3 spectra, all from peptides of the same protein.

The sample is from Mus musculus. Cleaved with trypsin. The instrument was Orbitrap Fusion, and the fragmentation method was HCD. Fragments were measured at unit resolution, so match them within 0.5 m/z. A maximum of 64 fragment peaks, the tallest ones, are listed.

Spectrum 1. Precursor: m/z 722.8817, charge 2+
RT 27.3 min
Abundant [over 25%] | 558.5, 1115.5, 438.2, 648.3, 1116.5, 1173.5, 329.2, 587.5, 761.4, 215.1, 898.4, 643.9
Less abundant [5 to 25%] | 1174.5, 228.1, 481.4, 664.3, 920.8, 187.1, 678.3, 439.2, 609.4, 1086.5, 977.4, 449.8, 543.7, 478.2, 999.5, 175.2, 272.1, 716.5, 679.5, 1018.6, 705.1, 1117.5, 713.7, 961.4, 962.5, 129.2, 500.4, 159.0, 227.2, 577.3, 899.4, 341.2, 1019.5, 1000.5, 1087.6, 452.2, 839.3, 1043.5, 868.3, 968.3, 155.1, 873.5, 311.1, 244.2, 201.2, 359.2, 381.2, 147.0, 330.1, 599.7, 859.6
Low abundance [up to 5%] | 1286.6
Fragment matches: y1 +R 175.2, y4 +TMA 478.2, y5 +V 577.3, y6 +A 648.3, y7 +I 761.4, y7²⁺ 381.2, y8 +H 898.4, y8²⁺ 449.8, y9 +T 999.5, y9²⁺ 500.4, y10 +S 1086.5, y10²⁺ 543.7, y11 +S 1173.5, y11²⁺ 587.5, y12 +I 1286.6, y12²⁺ 643.9, b2 +SA 159.0, b3 +I 272.1, b9 868.3, y2-H2O 228.1, b4-H2O 341.2, a3 244.2, p-H2O²⁺ 713.7, y8+i 899.4, y9+i 1000.5, y10+i 1087.6, y11+i 1174.5
Peptide call: SAISSTHIAVTMAR (0.99)

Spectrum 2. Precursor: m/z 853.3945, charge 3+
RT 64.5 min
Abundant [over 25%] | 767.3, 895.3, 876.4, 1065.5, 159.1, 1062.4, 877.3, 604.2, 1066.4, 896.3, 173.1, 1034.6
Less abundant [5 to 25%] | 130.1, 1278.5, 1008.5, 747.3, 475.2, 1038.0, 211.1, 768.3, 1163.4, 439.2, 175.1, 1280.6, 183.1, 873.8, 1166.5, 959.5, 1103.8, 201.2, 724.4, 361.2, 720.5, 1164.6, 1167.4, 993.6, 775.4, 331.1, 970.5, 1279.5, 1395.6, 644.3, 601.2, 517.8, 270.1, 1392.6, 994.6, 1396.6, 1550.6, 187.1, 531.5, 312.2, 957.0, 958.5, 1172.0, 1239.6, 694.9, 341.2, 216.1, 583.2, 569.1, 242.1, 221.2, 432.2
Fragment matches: y1 +R 175.1, y2 +W 361.2, y3 +N 475.2, y4 +E 604.2, y5 +Y 767.3, y6 +Q 895.3, y7 +L 1008.5, y8 +G 1065.5, y9 +T 1166.5, y10 +N 1280.6, y11 +D 1395.6, b2 +TV 201.2, b5 +ERD 601.2, b7 +FQ 876.4, b8 +W 1062.4, b9 +T 1163.4, b10 +D 1278.5, b11 +N 1392.6, b12²⁺ +T 747.3, b13 +G 1550.6, y15-H2O²⁺ 970.5, b2-H2O 183.1, b3-H2O 312.2, b5-H2O 583.2, a2 173.1, b7²⁺ or y6-H2O²⁺ 439.2, imm(W) 159.1, y5+i 768.3, b7+i 877.3, y6+i 896.3, y8+i 1066.4, b9+i 1164.6, y9+i 1167.4, b10+i 1279.5, y11+i 1396.6
Peptide call: TVERDFQWTDNTGLQYENWR (0.99)

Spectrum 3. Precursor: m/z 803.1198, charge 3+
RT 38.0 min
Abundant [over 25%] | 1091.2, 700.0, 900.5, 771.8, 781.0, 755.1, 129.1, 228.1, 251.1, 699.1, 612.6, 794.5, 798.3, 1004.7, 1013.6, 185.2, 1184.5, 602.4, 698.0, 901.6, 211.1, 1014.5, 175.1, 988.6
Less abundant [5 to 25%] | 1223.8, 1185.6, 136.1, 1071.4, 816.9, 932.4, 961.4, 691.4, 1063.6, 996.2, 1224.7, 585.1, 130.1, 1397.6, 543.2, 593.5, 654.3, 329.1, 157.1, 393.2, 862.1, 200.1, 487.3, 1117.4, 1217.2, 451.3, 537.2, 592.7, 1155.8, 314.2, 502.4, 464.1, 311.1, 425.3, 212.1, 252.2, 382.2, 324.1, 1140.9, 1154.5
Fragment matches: y1 +R 175.1, y5 602.4, y8 +VAK 900.5, y9 +L 1013.6, y11 +PI 1223.8, y11²⁺ 612.6, y16²⁺ 932.4, y18²⁺ +SG 1004.7, y21²⁺ +QTA 1154.5, b2 +VQ 228.1, b3 +T 329.1, b10 1071.4, b11 +L 1184.5, b11²⁺ 592.7, b13²⁺ +PI 698.0, b21²⁺ 1117.4, y1-H2O 157.1, b2-NH3 211.1, b3-H2O 311.1, b4-H2O 382.2, b7-H2O 654.3, a2 200.1, y4 or b5 487.3, y17²⁺ or b18²⁺ 961.4, y8+i 901.6, b11+i 1185.6, y11+i 1224.7
Peptide call: VQTASGQRQDLPILVAKDNVVR (0.99)

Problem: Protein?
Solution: Neurocan core protein (Ncan, P55066).

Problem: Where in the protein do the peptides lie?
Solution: VQTASGQRQDLPILVAKDNVVR (80-101), SAISSTHIAVTMAR (845-858), TVERDFQWTDNTGLQYENWR (1103-1122).

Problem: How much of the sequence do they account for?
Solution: 56 of its 1268 residues (4%).